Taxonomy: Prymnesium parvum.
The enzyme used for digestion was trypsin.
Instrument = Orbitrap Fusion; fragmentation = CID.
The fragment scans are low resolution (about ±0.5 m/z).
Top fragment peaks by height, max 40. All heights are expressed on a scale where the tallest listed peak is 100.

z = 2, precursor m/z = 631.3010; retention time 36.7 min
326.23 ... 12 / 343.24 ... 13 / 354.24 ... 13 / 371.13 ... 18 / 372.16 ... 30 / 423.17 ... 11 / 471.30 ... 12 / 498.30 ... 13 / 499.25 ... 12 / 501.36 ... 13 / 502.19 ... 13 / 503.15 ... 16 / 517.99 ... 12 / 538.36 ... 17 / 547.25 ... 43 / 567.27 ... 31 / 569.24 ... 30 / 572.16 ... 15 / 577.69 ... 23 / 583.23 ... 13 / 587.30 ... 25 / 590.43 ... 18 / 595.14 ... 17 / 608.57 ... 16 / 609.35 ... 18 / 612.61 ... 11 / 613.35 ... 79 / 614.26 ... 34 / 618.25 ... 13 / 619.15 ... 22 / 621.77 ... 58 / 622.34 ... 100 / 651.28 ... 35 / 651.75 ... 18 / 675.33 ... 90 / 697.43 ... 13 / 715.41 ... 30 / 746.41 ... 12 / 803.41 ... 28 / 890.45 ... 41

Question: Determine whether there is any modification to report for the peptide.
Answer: No modification to report.

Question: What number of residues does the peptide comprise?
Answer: Number of residues: 13.

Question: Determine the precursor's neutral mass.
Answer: The expression (m/z − 1.00728) × 2 evaluates to 1260.587 Da.

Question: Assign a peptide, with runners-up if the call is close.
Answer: EELSGAGASDVAR (99%)

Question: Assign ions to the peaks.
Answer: 354.24 is b3-H2O; 372.16 is b3; 498.30 is b5-H2O; 547.25 is y5; 567.27 is y12++; 569.24 is b6-H2O; 587.30 is b6; 618.25 is y6; 622.34 is p-H2O++; 675.33 is y7; 715.41 is b8; 746.41 is y8; 803.41 is y9; 890.45 is y10

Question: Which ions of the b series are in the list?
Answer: b3, b6 and b8.

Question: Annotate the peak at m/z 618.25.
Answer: m/z 618.25 is labelled y6, which refers to the last 6 residues (ASDVAR), charge 1+.

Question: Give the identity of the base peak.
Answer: That's p-H2O++ at m/z 622.34, in other words the whole peptide after loss of water.

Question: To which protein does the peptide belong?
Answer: Uncharacterized protein (AB1Y20_015607, A0AB34K1F6), residues 99 to 111.